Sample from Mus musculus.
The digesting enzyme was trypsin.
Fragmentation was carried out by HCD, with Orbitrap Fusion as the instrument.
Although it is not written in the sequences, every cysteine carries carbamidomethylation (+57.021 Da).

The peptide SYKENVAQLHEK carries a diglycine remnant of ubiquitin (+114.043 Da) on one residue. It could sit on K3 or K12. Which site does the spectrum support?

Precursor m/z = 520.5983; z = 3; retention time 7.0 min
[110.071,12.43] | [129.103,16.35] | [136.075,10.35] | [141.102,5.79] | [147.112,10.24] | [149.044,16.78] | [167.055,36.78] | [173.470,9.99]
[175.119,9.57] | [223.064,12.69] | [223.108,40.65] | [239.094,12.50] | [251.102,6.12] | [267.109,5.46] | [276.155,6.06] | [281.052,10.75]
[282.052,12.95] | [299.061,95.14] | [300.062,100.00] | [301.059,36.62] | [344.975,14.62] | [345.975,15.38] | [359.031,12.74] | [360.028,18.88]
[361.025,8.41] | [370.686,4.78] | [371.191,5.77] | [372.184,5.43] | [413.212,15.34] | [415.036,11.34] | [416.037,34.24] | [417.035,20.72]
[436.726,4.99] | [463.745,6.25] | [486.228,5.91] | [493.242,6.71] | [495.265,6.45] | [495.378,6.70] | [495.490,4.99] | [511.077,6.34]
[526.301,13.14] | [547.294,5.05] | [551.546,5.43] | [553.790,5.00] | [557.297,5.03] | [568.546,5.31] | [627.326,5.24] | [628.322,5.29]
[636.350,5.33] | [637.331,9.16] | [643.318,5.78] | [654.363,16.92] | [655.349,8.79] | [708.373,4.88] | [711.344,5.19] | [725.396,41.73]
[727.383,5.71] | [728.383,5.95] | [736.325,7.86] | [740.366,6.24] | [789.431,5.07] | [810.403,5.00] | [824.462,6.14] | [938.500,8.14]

It is on K3, making the peptide SYK[GG]ENVAQLHEK. y(3) at 413.212, y(5) at 654.363 and y(6) at 725.396 will fit K3 but will not fit K12.

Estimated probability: 99%
Fragment assignments: 110.071 (Imm-H), 129.103 (y(1)-H2O), 136.075 (Imm-Y), 147.112 (y(1)), 223.108 (a(2)), 251.102 (b(2)), 276.155 (y(2)), 413.212 (y(3)), 486.228 (int(K[GG]EN)), 493.242 (b(3)), 526.301 (y(4)), 636.350 (y(5)-H2O), 637.331 (y(5)-NH3), 654.363 (y(5)), 655.349 (y(10)²⁺), 708.373 (y(6)-NH3), 725.396 (y(6)), 736.325 (b(5)), 824.462 (y(7)), 938.500 (y(8))